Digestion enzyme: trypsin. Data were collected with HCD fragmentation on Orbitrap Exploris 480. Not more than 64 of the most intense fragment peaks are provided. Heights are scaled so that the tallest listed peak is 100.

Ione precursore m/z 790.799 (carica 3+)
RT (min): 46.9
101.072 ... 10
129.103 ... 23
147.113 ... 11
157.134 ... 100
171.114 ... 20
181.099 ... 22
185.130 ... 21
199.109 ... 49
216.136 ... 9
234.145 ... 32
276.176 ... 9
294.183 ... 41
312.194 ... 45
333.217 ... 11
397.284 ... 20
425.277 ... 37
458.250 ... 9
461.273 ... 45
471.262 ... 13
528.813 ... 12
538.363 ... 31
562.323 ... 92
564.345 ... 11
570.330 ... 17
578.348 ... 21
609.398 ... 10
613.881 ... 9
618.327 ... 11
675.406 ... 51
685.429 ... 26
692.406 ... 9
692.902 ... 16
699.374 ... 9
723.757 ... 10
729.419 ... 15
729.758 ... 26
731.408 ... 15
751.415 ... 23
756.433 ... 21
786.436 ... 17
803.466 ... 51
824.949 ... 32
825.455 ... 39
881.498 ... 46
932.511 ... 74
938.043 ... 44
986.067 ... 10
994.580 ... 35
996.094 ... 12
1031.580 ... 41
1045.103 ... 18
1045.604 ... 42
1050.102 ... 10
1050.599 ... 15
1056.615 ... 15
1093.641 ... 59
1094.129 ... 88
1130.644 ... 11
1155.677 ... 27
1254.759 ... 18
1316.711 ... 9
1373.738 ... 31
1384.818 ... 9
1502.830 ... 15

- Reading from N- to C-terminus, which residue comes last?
  Lysine, K.

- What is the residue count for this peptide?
  The peptide has 23 residues.

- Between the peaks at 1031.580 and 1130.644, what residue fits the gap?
  A gap of 99.064 fits valine (V), residue mass 99.068.

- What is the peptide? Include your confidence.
  AIPTLILFKGGEVVEQITGAVSK - firm

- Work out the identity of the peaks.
  147.113 [y1] | 234.145 [y2] | 333.217 [y3] | 461.273 [y5] | 562.323 [y6] | 675.406 [y7] | 803.466 [y8] | 932.511 [y9] | 1031.580 [y10] | 1130.644 [y11] | 1316.711 [y13] | 1373.738 [y14] | 751.415 [y15++] | 824.949 [y16++] | 881.498 [y17++] | 938.043 [y18++] | 994.580 [y19++] | 1045.103 [y20++] | 1093.641 [y21++] | 729.419 [y21+++] | 185.130 [b2] | 609.398 [b6] | 129.103 [y1-H2O] | 216.136 [y2-H2O] | 786.436 [y8-NH3] | 458.250 [y9-NH3++] | 986.067 [y19-NH3++] | 157.134 [a2] | 171.114 [internal AV] | 181.099 [internal PT-H2O] | 199.109 [internal PT] | 294.183 [internal IPT-H2O] | 312.194 [internal IPT] | 425.277 [internal IPTL] | 538.363 [internal PTLIL] | 685.429 [internal PTLILF] | 101.072 [Q immonium] | 729.758 [y21+++ M+1] | 825.455 [y16++ M+1] | 1045.604 [y20++ M+1]